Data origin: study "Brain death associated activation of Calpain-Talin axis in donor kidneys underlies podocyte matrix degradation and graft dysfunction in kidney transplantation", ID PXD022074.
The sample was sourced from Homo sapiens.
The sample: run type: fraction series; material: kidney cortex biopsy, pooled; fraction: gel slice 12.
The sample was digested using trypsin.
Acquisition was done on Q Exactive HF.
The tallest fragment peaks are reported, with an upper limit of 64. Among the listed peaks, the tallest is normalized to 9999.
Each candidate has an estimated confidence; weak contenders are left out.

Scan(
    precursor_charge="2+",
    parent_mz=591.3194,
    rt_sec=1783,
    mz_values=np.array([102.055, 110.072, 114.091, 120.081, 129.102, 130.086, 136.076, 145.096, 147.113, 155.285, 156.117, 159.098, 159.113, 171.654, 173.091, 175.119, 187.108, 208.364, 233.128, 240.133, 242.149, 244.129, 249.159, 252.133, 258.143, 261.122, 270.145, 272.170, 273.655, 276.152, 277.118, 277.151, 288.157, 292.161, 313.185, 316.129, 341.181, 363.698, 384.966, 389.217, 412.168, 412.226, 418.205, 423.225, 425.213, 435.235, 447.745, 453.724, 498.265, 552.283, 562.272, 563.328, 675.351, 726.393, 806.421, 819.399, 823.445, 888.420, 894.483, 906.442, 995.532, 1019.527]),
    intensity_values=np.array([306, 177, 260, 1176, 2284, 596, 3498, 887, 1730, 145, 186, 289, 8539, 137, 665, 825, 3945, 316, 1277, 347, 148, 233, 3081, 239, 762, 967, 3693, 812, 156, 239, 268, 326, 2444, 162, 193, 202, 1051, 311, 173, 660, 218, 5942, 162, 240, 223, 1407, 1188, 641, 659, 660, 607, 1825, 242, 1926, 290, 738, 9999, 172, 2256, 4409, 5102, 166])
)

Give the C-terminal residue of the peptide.
Arginine, R.

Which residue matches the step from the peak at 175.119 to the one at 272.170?
Taking the difference yields 97.051, in agreement with proline (P), residue mass 97.053.

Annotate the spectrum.
175.119 y1 | 272.170 y2 | 435.235 y3 | 563.328 y4 | 726.393 y5 | 363.698 y5^2 | 823.445 y6 | 412.226 y6^2 | 894.483 y7 | 447.745 y7^2 | 995.532 y8 | 498.265 y8^2 | 187.108 b2 | 288.157 b3 | 418.205 y3-NH3 | 806.421 y6-NH3 | 270.145 b3-H2O | 341.181 b4-H2O | 159.113 a2 | 145.096 internal TA-CO | 173.091 internal TA | 233.128 internal PY-CO | 261.122 internal PY | 389.217 internal PYK | 552.283 internal PYKY | 136.076 imm(Y)

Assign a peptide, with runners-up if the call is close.
1) SVTAPYKYPR - 0.99
Likely co-fragmented peptide: YISGSIHYSR/2 at m/z 591.80, with 425.213 y3 | 562.272 y4 | 906.442 y8 | 1019.527 y9